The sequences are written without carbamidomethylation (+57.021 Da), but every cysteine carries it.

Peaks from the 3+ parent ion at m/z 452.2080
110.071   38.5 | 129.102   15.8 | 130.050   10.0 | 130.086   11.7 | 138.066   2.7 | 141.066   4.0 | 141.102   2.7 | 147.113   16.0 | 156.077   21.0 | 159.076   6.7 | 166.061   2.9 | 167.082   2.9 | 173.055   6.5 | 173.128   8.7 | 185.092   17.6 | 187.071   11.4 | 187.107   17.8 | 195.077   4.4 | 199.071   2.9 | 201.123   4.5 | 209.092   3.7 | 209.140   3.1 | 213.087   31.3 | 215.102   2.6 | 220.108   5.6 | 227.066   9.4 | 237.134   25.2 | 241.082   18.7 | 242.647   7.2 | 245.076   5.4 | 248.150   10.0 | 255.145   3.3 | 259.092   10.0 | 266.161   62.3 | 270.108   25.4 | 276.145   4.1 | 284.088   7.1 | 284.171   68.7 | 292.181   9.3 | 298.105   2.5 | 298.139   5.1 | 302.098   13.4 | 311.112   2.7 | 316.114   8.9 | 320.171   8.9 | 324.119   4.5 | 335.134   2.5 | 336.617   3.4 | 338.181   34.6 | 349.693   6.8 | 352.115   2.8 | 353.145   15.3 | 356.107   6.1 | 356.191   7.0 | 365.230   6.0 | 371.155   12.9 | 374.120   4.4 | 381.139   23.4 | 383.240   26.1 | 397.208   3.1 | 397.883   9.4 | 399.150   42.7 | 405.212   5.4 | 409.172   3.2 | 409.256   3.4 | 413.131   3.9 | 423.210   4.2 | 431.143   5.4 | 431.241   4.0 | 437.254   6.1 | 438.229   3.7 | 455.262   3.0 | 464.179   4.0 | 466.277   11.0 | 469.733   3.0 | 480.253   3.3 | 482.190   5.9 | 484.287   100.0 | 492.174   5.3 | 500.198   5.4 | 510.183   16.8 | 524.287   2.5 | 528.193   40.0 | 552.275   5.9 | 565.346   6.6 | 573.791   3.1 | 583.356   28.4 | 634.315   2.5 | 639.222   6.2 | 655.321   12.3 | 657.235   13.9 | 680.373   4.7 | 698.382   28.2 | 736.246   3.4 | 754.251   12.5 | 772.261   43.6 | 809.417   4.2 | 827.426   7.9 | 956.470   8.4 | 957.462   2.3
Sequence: PDGEEEDVTVHK
Confidence: confident
PTMs: none | Elemental formula: C56H87N15O24 | Backbone bonds with an ion: 10 of 11 | Protein: Cep170-like protein (CEP170P1, Q96L14) | Position in protein: 282-293 | Species: Homo sapiens
Fragment assignments: 110.071 is imm(H), 129.102 is y(1)-18, 130.086 is y(1)-17, 147.113 is y(1), 159.076 is int(GE-28), 173.055 is int(DG), 173.128 is int(VT-28), 185.092 is a(2), 187.071 is int(GE), 187.107 is int(DV-28), 195.077 is b(2)-18, 201.123 is int(VT), 209.140 is int(VH-28), 213.087 is b(2), 215.102 is int(DV), 227.066 is int(ED-18), 237.134 is int(VH), 241.082 is int(EE-18), 242.647 is y(4)^2+, 245.076 is int(ED), 259.092 is int(EE), 266.161 is y(2)-18, 270.108 is b(3), 284.088 is int(DGE-18), 284.171 is y(2), 292.181 is y(5)^2+, 298.105 is int(GEE-18), 302.098 is int(DGE), 316.114 is int(GEE), 320.171 is int(TVH-18), 338.181 is int(TVH), 349.693 is y(6)^2+, 356.107 is int(EED-18), 365.230 is y(3)-18, 371.155 is a(4), 374.120 is int(EED), 381.139 is b(4)-18, 383.240 is y(3), 399.150 is b(4), 405.212 is y(7)-18^2+, 431.143 is int(DGEE), 437.254 is int(VTVH), 466.277 is y(4)-18, 469.733 is y(8)-18^2+, 484.287 is y(4), 500.198 is a(5), 510.183 is b(5)-18, 528.193 is b(5), 565.346 is y(5)-18, 583.356 is y(5), 639.222 is b(6)-18, 657.235 is b(6), 680.373 is y(6)-18, 698.382 is y(6), 754.251 is b(7)-18, 772.261 is b(7), 809.417 is y(7)-18, 827.426 is y(7), 956.470 is y(8)

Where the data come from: The biological source of the sample is Homo sapiens. Spectra were acquired by HCD fragmentation.